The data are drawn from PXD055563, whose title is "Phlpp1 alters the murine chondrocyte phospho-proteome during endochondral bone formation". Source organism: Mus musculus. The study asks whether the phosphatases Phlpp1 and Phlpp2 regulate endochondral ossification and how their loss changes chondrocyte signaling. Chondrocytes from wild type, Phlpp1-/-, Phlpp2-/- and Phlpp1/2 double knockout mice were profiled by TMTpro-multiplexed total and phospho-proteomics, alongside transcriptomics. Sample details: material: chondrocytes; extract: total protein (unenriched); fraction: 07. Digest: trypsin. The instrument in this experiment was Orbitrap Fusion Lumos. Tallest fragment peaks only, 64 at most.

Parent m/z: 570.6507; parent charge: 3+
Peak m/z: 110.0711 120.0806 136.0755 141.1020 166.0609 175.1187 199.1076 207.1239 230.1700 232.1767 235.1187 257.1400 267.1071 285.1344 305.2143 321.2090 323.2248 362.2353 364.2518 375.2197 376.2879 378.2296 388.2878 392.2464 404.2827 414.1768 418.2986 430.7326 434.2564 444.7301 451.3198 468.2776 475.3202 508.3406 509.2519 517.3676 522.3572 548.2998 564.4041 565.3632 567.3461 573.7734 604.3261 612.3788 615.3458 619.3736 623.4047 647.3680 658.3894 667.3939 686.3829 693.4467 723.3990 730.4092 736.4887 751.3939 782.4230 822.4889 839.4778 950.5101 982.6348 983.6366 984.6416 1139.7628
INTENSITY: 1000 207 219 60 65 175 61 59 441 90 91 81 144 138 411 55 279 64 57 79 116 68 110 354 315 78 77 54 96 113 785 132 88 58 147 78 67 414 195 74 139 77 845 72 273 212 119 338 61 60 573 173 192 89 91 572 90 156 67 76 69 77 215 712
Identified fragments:
451.3198  y1 +K(+304.21)
564.4041  y2 +I
693.4467  y3 +E
822.4889  y4 +E
392.2464  b1 +(+304.21)-S
604.3261  b3 +PD
751.3939  b4 +F
444.7301  b5++ +H
509.2519  b6++ +E
573.7734  b7++ +E
364.2518  a1
723.3990  a4
414.1768  internal FHE
110.0711  imm H
120.0806  imm F
305.2143  intact tag
Leading candidate: (+304.21)-SPDFHEEIK(+304.21) (high, 99%)
Modified residues: a TMTpro tag on the N-terminus and a TMTpro tag on K9; Elemental formula: C65[13C]14H122N14[15N]4O23; Monoisotopic mass: 1708.9281 Da; Mass error: +1.2 ppm; Observed mass: 1708.930 Da; Order not fixed by the main ion series: P2-D3